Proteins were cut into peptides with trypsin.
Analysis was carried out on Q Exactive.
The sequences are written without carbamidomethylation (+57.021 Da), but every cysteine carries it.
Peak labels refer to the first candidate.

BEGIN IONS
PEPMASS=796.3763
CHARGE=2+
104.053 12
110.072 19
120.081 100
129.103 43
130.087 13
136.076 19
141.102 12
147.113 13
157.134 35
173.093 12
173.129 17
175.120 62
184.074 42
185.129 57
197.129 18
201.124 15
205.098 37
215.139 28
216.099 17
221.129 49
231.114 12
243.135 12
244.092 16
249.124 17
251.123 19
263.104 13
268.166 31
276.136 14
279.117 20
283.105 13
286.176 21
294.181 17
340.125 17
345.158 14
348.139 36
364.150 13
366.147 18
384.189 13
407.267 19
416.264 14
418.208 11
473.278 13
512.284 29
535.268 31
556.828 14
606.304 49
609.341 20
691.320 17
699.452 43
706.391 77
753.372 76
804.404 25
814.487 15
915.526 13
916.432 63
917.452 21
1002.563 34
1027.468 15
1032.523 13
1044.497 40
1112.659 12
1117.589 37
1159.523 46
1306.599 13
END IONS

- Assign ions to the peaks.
  y1 at 175.120, y4 at 535.268, y5 at 606.304, y6 at 753.372, y7 at 916.432, y8 at 1044.497, y9 at 1159.523, y10 at 1306.599, b2 at 185.129, b3 at 286.176, y8-NH3 at 1027.468, b3-H2O at 268.166, a2 at 157.134, int. TFD at 364.150, imm(F) at 120.081, imm(Y) at 136.076

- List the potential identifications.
  LATFDQYFASCLR [probable]

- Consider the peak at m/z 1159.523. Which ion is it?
  m/z 1159.523 is identified as y9, representing the last 9 residues (DQYFASCLR), charge 1+.